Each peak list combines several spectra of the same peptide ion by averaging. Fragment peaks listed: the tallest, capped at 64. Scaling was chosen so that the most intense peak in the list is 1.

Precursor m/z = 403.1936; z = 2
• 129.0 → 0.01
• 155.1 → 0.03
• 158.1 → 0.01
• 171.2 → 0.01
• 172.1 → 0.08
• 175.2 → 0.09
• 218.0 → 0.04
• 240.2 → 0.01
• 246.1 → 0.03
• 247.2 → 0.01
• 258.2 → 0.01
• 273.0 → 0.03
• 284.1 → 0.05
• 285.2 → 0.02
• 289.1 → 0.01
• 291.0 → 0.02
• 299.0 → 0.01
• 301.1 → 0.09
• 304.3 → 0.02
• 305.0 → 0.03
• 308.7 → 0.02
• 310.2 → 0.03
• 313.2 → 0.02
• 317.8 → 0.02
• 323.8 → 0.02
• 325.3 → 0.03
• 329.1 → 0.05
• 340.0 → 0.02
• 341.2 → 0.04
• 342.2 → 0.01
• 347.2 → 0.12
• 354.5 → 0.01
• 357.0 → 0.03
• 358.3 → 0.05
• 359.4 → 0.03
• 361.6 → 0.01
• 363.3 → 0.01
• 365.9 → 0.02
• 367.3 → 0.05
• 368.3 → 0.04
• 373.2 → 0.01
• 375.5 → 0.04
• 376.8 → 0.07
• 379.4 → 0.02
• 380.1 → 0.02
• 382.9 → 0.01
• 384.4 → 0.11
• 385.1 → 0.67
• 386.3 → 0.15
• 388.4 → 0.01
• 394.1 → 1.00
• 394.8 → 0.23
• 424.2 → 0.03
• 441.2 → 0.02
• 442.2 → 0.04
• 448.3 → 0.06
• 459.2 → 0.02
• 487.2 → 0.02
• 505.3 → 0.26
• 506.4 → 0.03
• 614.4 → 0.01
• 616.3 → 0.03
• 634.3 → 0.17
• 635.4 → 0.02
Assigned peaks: 155.1 b2-NH3 | 172.1 b2 | 175.2 y1 | 246.1 y2 | 284.1 b3-NH3 | 301.1 b3 | 341.2 b4-NH3 | 347.2 y3 | 358.3 b4 | 394.1 precursor-H2O^2 | 442.2 b5-NH3 | 448.3 y4 | 505.3 y5 | 506.4 y5 isotope | 616.3 y6-H2O | 634.3 y6 | 635.4 y6 isotope
First choice: GNEGTTAR
P(correct): 0.99
Modified residues: none | Monoisotopic mass: 804.3726 Da | Bonds covered: 6 of 7

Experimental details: Organism: Schizosaccharomyces pombe. Fragmented using CID. Fragment tolerance: 0.5 m/z.